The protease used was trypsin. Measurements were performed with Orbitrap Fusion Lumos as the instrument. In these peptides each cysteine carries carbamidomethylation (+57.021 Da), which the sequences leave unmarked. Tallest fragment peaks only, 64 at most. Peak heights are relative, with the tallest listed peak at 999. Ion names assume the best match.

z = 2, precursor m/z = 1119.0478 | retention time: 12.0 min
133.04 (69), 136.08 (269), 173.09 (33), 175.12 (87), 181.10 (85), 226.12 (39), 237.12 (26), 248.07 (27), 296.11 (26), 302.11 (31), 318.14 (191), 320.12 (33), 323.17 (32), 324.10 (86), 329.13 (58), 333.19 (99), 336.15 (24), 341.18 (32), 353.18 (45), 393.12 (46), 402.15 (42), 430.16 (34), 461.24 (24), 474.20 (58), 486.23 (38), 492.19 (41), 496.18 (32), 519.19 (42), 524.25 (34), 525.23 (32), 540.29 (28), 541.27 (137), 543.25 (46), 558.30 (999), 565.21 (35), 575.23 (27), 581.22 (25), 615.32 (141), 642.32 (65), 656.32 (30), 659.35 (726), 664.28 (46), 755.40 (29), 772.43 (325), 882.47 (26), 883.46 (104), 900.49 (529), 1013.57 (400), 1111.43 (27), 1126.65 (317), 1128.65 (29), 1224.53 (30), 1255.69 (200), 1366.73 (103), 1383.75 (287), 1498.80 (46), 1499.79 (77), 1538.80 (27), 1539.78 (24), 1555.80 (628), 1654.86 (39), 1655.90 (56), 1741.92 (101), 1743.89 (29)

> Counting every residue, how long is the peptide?
It contains 20 residues.

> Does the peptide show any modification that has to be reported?
Negative.

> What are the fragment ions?
558.30 = y5, 659.35 = y6, 1555.80 = y14, 900.49 = y8, 1013.57 = y9, 772.43 = y7, 1126.65 = y10, 1383.75 = y12, 136.08 = imm(Y), 1255.69 = y11, 318.14 = b3-18, 541.27 = y5-17, 883.46 = y8-17, 1366.73 = y12-17, 1741.92 = y16, 333.19 = y3, 175.12 = y1, 324.10 = int. YC, 133.04 = imm(C(cam)), 642.32 = y6-17, 664.28 = b6-18, 226.12 = int. PQ, 1654.86 = y15, 565.21 = b5-18, 430.16 = int. GDQE, 173.09 = b2, 496.18 = b4, 1224.53 = b11, 755.40 = y7-17, 540.29 = y5-18, 1111.43 = b10, 248.07 = int. CS, 296.11 = int. YC-28, 882.47 = y8-18, 461.24 = y4, 336.15 = b3

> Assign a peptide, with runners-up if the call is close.
ATYCSVGDQELLQITPQGTR (high)